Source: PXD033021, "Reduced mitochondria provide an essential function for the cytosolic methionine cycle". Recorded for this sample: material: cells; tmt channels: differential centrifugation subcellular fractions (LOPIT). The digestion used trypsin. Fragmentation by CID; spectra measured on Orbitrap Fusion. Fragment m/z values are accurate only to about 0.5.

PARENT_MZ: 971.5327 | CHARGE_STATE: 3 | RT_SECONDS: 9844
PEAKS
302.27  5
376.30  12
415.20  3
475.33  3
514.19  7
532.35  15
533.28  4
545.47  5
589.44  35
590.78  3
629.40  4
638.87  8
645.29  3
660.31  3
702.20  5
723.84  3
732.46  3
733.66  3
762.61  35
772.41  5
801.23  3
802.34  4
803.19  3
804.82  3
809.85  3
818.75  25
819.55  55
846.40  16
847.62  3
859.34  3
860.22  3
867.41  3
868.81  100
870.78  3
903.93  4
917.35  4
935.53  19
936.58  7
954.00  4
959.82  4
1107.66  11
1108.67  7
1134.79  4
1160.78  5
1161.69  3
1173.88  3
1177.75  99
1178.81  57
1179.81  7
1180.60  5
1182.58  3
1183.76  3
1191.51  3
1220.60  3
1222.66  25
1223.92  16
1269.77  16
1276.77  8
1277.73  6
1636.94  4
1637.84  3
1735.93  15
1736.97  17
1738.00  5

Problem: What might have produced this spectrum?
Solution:
- [TMT6plex]-SVQDLYTADPFGLVPYANSLGVK[TMT6plex] (confidence 99%)

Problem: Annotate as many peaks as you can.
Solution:
376.30 y1
475.33 y2
532.35 y3
533.28 y3 isotope
589.44 y9++
638.87 y10++
732.46 y5
762.61 b12++
772.41 b5
818.75 b13++
846.40 y6 or y14++
868.81 b14++
935.53 b6
936.58 b6 isotope
1107.66 b8
1108.67 b8 isotope
1134.79 b19++
1177.75 y9
1178.81 y9 isotope
1222.66 b9
1276.77 y10
1277.73 y10 isotope
1636.94 b13
1637.84 b13 isotope
1735.93 b14
1736.97 b14 isotope

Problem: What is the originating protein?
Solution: G domain-containing protein (PAPYR_382, A0ABQ8UYD6), residues 85 to 107.

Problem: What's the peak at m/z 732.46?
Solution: mz=732.46; ion=y5; description=the last 5 residues (SLGVK), charge 1+